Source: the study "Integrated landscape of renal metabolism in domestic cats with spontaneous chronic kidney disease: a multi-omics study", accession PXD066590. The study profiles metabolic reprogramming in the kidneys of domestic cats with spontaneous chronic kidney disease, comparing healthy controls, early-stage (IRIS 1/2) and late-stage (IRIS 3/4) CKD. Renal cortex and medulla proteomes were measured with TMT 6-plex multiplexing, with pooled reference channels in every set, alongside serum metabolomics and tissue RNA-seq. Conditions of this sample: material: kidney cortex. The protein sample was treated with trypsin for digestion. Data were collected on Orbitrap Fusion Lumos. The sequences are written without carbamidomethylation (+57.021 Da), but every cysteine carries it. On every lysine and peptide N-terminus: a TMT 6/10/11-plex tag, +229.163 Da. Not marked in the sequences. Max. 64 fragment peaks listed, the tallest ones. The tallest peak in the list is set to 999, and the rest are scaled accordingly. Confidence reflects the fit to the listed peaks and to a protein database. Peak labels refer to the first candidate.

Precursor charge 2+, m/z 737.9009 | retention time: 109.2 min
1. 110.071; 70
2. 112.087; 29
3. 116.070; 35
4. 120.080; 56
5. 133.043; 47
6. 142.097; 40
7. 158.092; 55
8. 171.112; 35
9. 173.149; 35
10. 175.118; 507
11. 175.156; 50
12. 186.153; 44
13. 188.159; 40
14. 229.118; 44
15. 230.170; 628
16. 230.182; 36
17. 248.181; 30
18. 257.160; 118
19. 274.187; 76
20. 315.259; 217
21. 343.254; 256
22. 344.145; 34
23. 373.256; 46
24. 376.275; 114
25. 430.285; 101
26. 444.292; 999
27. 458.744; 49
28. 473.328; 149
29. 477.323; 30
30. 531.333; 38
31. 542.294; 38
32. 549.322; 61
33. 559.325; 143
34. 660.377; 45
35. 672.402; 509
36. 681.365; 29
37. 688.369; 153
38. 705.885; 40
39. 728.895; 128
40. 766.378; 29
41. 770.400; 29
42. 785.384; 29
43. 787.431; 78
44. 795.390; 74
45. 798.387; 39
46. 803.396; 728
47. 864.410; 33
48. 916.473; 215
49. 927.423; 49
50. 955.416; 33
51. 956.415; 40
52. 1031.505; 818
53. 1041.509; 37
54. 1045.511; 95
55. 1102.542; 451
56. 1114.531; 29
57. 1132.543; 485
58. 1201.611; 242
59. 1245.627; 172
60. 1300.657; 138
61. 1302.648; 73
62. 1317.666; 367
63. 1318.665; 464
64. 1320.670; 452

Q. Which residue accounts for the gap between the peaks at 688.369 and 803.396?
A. Delta = 115.027; match: aspartate (D) (residue mass 115.027).

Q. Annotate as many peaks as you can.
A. y4 at 444.29, b7 at 1031.51, b5 at 803.40, intact tag at 230.17, y6 at 672.40, y1 at 175.12, y10 at 1132.54, b8 at 1102.54, b1 at 343.25, b9 at 1201.61, a1 at 315.26, b6 at 916.47, b4 at 688.37, b3 at 559.33, precursor-H2O++ at 728.90, y2-NH3 at 257.16, b2 at 430.29, y9 at 1045.51, y7 at 787.43, y2 at 274.19, y1-NH3 at 158.09, y8++ at 458.74, y3 at 373.26, a4 at 660.38, int(DL) at 229.12, a3 at 531.33, y5-NH3 at 542.29, int(AV) at 171.11, int(DLD) at 344.15, b5-H2O at 785.38, Imm-R-NH3 at 112.09, y10-H2O at 1114.53, y7-NH3 at 770.40

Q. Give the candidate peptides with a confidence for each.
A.
* LSEEDLDAVVR, 0.99

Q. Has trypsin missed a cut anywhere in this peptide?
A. None.

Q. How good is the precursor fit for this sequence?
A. The theoretical value, m/z 737.9012, yields a relative error of -0.4 ppm.

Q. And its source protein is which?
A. Sulfotransferase (LOC101091113, A0ABI7XJ22), residues 224 to 234.